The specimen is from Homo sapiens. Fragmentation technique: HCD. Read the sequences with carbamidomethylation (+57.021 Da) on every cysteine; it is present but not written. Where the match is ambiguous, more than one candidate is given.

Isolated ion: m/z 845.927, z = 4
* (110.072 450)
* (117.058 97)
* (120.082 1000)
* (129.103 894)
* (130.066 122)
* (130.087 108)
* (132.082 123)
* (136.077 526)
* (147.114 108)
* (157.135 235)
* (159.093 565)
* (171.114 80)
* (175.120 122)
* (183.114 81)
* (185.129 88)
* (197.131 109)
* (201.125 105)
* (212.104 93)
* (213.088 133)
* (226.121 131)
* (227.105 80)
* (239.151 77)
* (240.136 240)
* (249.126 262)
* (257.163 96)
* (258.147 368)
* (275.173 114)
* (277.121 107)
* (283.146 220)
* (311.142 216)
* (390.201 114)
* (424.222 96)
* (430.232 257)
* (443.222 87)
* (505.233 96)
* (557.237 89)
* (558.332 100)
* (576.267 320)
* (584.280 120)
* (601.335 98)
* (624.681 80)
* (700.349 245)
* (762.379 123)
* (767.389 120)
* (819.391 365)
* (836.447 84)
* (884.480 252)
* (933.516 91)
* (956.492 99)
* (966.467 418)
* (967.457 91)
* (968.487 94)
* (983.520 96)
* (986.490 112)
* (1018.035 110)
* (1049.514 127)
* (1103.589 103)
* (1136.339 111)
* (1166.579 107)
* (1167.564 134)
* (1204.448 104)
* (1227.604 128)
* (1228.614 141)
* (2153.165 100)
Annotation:
immonium H 110.07
immonium F 120.08
a1 129.10
y1-NH3 130.09
y1 147.11
immonium W 159.09
AV internal 171.11
SL-H2O internal 183.11
SL internal 201.13
FT internal 249.13
y2-H2O 257.16
y2-NH3 258.15
y2 275.17
y3 390.20
y4 505.23
y5 576.27
b6 700.35
y8 819.39
y9 966.47
y11 1166.58
Leading candidate: (carb)-IFTGHTAVVEDVSWHLLHESLFGSVADDQK
Certainty: 90%
Modifications: carbamylation on the N-terminus
Elemental formula: C152H226N40O48
Calculated mass: 3379.6473 Da
Matched intensity: 50%
Cleavages seen: 9 of 29
Protein match: Histone-binding protein RBBP4 (RBBP4, Q09028)
Residues: 222-251
Taxon: Homo sapiens
Measured neutral mass: 3379.679 Da
Stretches of unproven order: I1-T6, A7-E19, S20-L21, G23-V25